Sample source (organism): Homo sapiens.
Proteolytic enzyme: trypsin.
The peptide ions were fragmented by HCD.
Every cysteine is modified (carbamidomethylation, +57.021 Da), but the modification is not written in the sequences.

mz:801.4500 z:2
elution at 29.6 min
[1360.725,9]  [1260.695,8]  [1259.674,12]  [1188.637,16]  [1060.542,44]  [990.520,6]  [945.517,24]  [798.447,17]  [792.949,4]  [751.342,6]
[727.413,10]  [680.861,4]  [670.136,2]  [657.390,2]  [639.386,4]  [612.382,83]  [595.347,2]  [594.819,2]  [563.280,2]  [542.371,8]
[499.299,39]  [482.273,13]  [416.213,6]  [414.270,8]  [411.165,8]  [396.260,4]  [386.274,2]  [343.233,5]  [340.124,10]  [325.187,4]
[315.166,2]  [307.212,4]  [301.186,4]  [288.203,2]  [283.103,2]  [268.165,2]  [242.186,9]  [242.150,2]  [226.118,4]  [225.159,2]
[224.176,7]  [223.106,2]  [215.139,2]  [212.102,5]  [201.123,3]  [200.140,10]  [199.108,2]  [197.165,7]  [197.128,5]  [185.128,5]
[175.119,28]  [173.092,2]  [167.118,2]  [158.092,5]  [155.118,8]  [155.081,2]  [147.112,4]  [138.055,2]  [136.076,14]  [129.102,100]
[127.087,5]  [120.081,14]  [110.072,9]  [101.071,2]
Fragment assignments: immonium F 120.081, internal TA-H2O 155.081, y1-NH3 158.092, internal TA 173.092, y1 175.119, internal LT-H2O 197.128, internal AK 200.140, internal PN 212.102, internal LT 215.139, b2-H2O 224.176, b2-NH3 225.159, b2 242.186, y2 288.203, internal TAK 301.186, internal AKD 315.166, internal IPN 325.187, b3 343.233, a4 386.274, b4-H2O 396.260, b4 414.270, internal TAKD 416.213, y4-NH3 482.273, y4 499.299, b5 542.371, y10++ 594.819, y5 612.382, b6-H2O 639.386, b6 657.390, y12++ 680.861, y6 727.413, prec-NH3++ 792.949, y7 798.447, y8 945.517, b9 990.520, y9 1060.542, y10 1188.637, y11 1259.674, y12 1360.725
Best match: KLTAKDFADIPNLR
Confidence: 0.90
Mods: none
Formula: C72H120N20O21
Share of listed intensity explained: 66%
Cleavages seen: 11 of 13
Protein match: Mimecan (OGN, P20774)
Location: 133-146
Taxon: Homo sapiens